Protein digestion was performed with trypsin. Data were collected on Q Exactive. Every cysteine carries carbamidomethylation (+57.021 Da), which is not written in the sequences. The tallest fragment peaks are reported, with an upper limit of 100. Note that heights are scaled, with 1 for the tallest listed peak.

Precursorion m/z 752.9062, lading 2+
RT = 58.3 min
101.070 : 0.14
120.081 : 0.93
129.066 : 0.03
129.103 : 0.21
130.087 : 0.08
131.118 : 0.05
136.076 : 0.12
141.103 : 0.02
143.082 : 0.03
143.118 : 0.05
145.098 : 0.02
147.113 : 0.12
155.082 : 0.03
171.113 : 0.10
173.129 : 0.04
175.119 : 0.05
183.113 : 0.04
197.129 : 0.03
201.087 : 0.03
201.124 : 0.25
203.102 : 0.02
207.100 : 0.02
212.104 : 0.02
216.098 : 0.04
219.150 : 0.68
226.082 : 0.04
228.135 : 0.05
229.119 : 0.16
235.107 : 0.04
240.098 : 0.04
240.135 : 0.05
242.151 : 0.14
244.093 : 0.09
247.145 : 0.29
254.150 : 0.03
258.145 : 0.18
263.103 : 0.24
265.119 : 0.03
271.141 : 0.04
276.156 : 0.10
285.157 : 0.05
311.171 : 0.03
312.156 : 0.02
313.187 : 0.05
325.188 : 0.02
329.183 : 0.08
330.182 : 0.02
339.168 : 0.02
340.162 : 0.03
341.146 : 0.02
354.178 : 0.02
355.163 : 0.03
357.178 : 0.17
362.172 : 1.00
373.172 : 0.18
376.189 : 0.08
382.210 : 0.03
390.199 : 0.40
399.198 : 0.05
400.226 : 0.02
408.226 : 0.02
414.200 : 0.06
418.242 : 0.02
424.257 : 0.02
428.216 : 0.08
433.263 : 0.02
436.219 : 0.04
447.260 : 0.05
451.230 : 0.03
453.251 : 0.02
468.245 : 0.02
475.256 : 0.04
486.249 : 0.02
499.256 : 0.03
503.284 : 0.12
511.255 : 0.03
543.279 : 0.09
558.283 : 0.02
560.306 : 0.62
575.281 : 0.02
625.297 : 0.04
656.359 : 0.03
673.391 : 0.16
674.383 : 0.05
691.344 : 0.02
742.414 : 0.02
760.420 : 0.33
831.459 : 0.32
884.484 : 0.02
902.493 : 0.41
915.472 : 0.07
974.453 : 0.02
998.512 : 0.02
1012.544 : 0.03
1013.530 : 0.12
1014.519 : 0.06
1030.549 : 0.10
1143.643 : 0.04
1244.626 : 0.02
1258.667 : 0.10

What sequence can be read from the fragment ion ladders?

The neutral mass calculated from the precursor m/z 752.9062 and charge 2+ is 1503.798 Da.

The y ladder begins at 19.018 (water plus a proton) and is read from the C-terminus:
y1 147.113: +128.095 = K
y2 276.156: +129.043 = E
y3 390.199: +114.043 = N
y4 503.284: +113.085 = L/I
y5 560.306: +57.022 = G
y6 673.391: +113.085 = L/I
y7 760.420: +87.029 = S
y8 831.459: +71.039 = A
y9 902.493: +71.034 = A
y10 1030.549: +128.056 = Q
y11 1143.643: +113.094 = L/I
y12 1258.667: +115.024 = D
From the last y ion to the intact peptide (MH+): 246.14 = maybe F + V; order not shown

b series from the N-terminal end, starting value H+ (1.007):
b2 247.145: +246.138 = maybe F + V; order not shown
b3 362.172: +115.027 = D
b4 475.256: +113.084 = L/I

Reading, N- to C-terminus: [gap 246.138]DLQAASLGLNEK (unresolved stretches are given as masses). L is written for L/I.

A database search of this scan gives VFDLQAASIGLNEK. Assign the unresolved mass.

Gap 246.138 -> VF (246.137)
Its calculated mass is 1503.793 Da, and the precursor gives 1503.798.

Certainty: confident
Fragment annotation: y1 at 147.113; y2 at 276.156; y3 at 390.199; y4 at 503.284; y5 at 560.306; y6 at 673.391; y7 at 760.420; y8 at 831.459; y9 at 902.493; y10 at 1030.549; y11 at 1143.643; y12 at 1258.667; b2 at 247.145; b3 at 362.172; b4 at 475.256; y1-H2O at 129.103; y1-NH3 at 130.087; y2-H2O at 258.145; y3-NH3 at 373.172; y5-NH3 at 543.279; y6-NH3 at 656.359; y7-H2O at 742.414; y9-H2O at 884.484; y10-H2O at 1012.544; y10-NH3 at 1013.530; a2 at 219.150; a4 at 447.260; int. AA at 143.082; int. IG-CO at 143.118; int. IG at 171.113; int. SI-CO at 173.129; int. SI-H2O at 183.113; int. SI at 201.124; int. NE-CO at 216.098; int. NE-H2O at 226.082; int. LN at 228.135; int. DL at 229.119; int. FD-CO at 235.107; int. LQ at 242.151; int. NE at 244.093; int. FD at 263.103; int. QAA at 271.141; int. GLN at 285.157; int. LQA at 313.187; int. ASIG at 329.183; int. DLQ at 357.178; int. FDL at 376.189; int. GLNE at 414.200; int. DLQA at 428.216; imm. Q at 101.070; imm. F at 120.081